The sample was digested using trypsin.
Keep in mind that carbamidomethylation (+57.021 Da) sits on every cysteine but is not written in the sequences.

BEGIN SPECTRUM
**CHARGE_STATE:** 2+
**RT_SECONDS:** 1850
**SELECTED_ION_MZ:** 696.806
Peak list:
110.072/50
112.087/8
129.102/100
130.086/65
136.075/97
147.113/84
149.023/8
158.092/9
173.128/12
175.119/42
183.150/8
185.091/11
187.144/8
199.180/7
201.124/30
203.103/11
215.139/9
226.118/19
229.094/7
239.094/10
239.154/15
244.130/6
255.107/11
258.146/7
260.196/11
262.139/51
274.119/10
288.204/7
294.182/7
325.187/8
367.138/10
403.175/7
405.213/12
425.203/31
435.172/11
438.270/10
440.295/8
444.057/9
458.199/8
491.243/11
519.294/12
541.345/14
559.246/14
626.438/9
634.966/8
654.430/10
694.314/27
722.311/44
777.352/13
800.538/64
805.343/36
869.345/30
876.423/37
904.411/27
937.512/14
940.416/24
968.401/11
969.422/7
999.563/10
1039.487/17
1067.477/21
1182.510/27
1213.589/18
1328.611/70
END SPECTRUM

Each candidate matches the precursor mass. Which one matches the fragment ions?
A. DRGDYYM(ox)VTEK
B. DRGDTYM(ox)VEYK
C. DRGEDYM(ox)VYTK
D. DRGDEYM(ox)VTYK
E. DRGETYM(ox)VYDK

E

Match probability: 0.99
Fragment ions: 112.087 -> Imm-R-NH3, 129.102 -> y1-H2O+, 130.086 -> y1-NH3+, 136.075 -> Imm-Y, 147.113 -> y1+, 244.130 -> y2-H2O+, 255.107 -> b2-NH3+, 262.139 -> y2+, 425.203 -> y3+, 435.172 -> b7++, 458.199 -> b4+, 559.246 -> b5+, 694.314 -> a6+, 722.311 -> b6+, 805.343 -> b7-CH4SO+, 869.345 -> b7+, 904.411 -> b8-CH4SO+, 1067.477 -> b9-CH4SO+, 1182.510 -> b10-CH4SO+, 1213.589 -> y10-CH4SO+